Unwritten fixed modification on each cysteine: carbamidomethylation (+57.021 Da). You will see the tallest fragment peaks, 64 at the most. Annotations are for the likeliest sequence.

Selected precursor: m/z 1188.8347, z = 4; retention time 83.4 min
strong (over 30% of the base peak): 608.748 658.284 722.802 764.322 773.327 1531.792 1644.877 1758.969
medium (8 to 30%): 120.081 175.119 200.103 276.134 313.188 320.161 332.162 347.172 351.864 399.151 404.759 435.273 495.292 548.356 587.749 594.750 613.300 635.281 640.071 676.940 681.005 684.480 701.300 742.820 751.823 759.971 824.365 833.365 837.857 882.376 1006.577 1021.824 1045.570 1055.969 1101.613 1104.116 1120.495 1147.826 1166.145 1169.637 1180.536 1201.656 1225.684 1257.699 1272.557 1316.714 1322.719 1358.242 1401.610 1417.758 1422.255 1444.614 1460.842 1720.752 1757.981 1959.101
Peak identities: 120.081 = immonium F, 175.119 = y1, 200.103 = int. QA, 276.134 = int. FQ, 313.188 = int. IAQ, 320.161 = int. TFA, 347.172 = int. AFQ, 399.151 = b3, 435.273 = y3, 548.356 = y4, 608.748 = b10++, 635.281 = b5, 658.284 = b11++, 722.802 = b12++, 764.322 = b13-H2O++, 773.327 = b13++, 837.857 = b14-H2O++, 882.376 = b15++, 1006.577 = y8, 1101.613 = y18++, 1169.637 = y9, 1257.699 = y21++, 1316.714 = y10, 1417.758 = y11, 1444.614 = b12, 1531.792 = y12, 1644.877 = y13, 1757.981 = y14
ID: (carb)-PEEVHHGEEEVETFAFQAEIAQLMSLIINTFYSNKEIFLR (0.90)
Formula: C215H323N53O67S; Calculated monoisotopic mass: 4751.3218 Da; Precursor mass error: -2.5 ppm; Cleavages seen: 19 of 39; Protein: Heat shock protein HSP 90-beta (HSP90AB1, P08238); Residues: 2-41; Taxon: Homo sapiens; Residues whose order the peaks leave open: P1-E3, V4-H5, H6-E10, F14-A15, F16-E19, I20-Q22, L23-L26, S33-E36, F38-L39

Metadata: The specimen is from Homo sapiens. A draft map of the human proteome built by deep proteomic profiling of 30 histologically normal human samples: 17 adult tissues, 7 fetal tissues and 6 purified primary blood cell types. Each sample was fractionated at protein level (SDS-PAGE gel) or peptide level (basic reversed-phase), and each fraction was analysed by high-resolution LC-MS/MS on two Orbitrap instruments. Conditions of this sample: clinical group: histologically normal; time: fetal; material: ovary; extract: basic reversed-phase peptide fractionation; method: basic reversed-phase fractionation, LTQ Orbitrap Elite; fraction: 03. Proteolysis was carried out with trypsin. The fragmentation method was HCD.